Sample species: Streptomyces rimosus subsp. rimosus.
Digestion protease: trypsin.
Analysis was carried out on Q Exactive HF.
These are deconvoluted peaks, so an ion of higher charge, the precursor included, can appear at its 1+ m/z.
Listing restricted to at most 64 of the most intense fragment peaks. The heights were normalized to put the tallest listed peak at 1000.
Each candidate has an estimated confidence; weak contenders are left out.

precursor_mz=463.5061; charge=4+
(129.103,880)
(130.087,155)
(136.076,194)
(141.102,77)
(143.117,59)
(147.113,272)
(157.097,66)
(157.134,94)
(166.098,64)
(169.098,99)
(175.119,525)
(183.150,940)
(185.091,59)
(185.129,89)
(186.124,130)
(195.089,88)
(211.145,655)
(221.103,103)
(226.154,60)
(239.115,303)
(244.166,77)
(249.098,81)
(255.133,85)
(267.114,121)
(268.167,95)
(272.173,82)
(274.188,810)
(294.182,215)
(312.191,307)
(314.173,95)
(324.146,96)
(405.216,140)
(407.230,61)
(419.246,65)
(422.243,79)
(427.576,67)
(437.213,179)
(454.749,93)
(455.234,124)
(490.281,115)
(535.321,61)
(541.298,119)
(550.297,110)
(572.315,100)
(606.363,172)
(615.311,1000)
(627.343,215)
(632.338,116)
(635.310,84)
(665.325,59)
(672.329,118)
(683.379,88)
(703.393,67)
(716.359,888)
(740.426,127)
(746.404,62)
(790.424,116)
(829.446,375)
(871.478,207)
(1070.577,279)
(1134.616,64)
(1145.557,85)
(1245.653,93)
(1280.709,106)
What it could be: {"HTFGKPIAQHQAIQFK": "firm"}
Calculated mass: 1849.9951 Da
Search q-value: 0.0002
Protein: Acyl-CoA dehydrogenase (mmgC6, A0ABY3YV87)
Order taken from the database: H1-T2, F3-K5, P6-I7, A8-Q9, H10-Q11
Peak assignments: 129.103 y1-H2O | 130.087 y1-NH3 | 147.113 y1 | 221.103 b2-H2O | 239.115 b2 | 268.167 y4++ | 294.182 y2 | 405.216 y3-NH3 | 422.243 y3 | 427.576 y11+++ | 535.321 y4 | 550.297 b10-H2O++ | 606.363 y5 | 871.478 y7 | 1070.577 y9 | 1245.653 b11 | 1280.709 y11